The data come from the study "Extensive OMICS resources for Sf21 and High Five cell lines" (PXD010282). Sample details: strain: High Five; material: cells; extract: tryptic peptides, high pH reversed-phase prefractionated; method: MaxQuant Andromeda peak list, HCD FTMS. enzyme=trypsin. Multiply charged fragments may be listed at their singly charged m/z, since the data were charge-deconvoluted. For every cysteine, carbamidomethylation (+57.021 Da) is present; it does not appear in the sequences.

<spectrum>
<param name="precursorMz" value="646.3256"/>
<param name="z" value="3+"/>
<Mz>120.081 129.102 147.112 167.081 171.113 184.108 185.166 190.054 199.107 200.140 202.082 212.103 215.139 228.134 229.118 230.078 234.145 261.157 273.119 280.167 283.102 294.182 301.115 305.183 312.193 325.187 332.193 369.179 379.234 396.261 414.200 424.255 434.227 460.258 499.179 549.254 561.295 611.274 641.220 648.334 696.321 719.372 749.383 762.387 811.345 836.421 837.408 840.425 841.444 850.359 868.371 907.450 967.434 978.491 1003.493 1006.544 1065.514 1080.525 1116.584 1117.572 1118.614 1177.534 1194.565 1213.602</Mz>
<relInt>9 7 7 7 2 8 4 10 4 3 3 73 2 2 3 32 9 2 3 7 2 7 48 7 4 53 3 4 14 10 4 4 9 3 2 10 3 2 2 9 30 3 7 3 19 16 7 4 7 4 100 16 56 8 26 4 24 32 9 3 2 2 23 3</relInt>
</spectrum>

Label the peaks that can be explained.
120.081  imm(F)
129.102  y1-H2O
147.112  y1
202.082  a2
230.078  b2
261.157  y2
273.119  a3
283.102  b3-H2O
294.182  internal-IPT-H2O
301.115  b3
312.193  internal-IPT
332.193  y3
414.200  b4
460.258  y4
561.295  y5
648.334  y6
749.383  y7
762.387  y15²⁺
836.421  y8
907.450  y9
978.491  y10
1065.514  y11
1194.565  y12-H2O

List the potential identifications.
- DNAIPTLFSAASTSTQANK, probability 99%

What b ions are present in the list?
b2, b3 and b4.

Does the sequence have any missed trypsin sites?
No.